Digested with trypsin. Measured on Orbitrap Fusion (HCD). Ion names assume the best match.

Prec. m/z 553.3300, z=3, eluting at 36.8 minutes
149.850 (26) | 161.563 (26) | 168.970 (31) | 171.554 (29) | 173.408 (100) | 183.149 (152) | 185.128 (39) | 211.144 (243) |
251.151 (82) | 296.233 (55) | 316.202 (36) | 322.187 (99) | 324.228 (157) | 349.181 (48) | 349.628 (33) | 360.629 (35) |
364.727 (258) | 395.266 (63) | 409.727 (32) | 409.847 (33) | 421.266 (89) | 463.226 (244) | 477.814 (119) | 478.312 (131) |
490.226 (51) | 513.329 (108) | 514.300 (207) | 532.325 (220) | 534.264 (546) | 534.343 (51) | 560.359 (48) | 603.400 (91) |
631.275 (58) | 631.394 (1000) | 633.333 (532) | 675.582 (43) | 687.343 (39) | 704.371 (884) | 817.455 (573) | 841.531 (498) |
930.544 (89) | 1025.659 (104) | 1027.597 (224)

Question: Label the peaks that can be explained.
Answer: y3 +SSR at 349.181; y4 +N at 463.226; y5 +A at 534.264; y6 +V at 633.333; y7 +A at 704.371; y8 +I at 817.455; y9 +L at 930.544; y10 +P at 1027.597; y10++ at 514.300; b2 +HL at 251.151; b3 +A at 322.187; b5 +PL at 532.325; b6 +V at 631.394; b6++ at 316.202; b7++ +P at 364.727; b8 +L at 841.531; b8++ at 421.266; b9++ +I at 477.814; b10 +A at 1025.659; b10++ at 513.329; y7-NH3 at 687.343; a6 at 603.400; internal PL-CO at 183.149; internal LA at 185.128; internal PL at 211.144; internal PLI at 324.228; internal LAPL at 395.266; b9++ isotope at 478.312

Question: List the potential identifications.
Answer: {"HLAPLVPLIAVANSSR": "99%"}

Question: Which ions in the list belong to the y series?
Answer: y3, y4, y5, y6, y7, y8, y9 and y10.